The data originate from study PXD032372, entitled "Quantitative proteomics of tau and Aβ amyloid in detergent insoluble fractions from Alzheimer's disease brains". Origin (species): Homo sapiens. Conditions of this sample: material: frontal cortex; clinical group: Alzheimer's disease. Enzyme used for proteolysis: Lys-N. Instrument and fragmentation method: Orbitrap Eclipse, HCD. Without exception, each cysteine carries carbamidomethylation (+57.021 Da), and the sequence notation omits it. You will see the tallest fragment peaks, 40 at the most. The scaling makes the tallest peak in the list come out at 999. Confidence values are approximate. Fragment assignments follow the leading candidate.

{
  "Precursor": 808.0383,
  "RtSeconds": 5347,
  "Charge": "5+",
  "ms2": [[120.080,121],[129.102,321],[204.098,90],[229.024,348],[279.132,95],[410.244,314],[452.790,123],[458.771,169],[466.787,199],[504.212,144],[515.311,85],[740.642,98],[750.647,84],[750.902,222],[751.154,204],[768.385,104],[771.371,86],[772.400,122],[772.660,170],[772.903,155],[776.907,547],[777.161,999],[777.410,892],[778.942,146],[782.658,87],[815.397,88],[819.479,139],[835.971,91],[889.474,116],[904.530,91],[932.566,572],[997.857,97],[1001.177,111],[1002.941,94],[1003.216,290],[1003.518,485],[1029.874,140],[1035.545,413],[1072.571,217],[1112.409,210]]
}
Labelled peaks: y14++ = 778.942 | y24+++ = 889.474 | y28+++ = 1035.545 | b7 = 819.479 | b7++ = 410.244 | b8 = 932.566 | b8++ = 466.787 | b9++ = 515.311
Best match: KLIQHAQIPPEDSEIITNMAHLGVPIVTDSTLRRRS (confidence 60%)